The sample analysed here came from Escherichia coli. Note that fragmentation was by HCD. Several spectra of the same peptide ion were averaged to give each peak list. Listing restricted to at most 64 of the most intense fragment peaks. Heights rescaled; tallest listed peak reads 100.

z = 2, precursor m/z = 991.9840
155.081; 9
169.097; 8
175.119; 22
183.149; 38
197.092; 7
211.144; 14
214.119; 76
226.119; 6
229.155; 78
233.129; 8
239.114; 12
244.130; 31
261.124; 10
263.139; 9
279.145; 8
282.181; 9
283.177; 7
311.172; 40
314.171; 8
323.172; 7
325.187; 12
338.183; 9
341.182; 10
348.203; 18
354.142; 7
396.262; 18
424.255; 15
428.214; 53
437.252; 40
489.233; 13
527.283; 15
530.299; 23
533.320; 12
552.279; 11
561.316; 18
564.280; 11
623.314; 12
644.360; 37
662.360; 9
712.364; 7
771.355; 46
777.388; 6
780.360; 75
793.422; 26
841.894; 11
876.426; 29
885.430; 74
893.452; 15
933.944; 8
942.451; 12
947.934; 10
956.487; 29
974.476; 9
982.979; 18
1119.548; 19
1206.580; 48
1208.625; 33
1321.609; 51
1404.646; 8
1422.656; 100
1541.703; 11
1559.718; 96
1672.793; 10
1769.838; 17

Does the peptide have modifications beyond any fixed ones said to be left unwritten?
Nope.

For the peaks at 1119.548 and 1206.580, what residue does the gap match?
A difference of 87.032 is observed; it matches serine (S), residue mass 87.032.

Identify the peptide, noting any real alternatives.
VNPIHTDSYYGLADVYR [99%]

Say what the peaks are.
y1 at 175.119, PI-CO internal at 183.149, b2-NH3 at 197.092, PI internal at 211.144, b2 at 214.119, HT internal at 239.114, VY internal at 263.139, a3 at 283.177, b3 at 311.172, NPI internal at 325.187, y2 at 338.183, PIH internal at 348.203, HTD internal at 354.142, a4 at 396.262, b4 at 424.255, y3 at 437.252, a5 at 533.320, y4 at 552.279, b5 at 561.316, PIHTD internal at 564.280, y5 at 623.314, b6 at 662.360, y13-H2O²⁺ at 771.355, b7 at 777.388, y13²⁺ at 780.360, y7 at 793.422, y15-H2O²⁺ at 876.426, y15²⁺ at 885.430, y16-NH3²⁺ at 933.944, y16²⁺ at 942.451, y8 at 956.487, precursor-H2O²⁺ at 982.979, y9 at 1119.548, y10 at 1206.580, y11 at 1321.609, y12-H2O at 1404.646, y12 at 1422.656, y13-H2O at 1541.703, y13 at 1559.718, y14 at 1672.793, y15 at 1769.838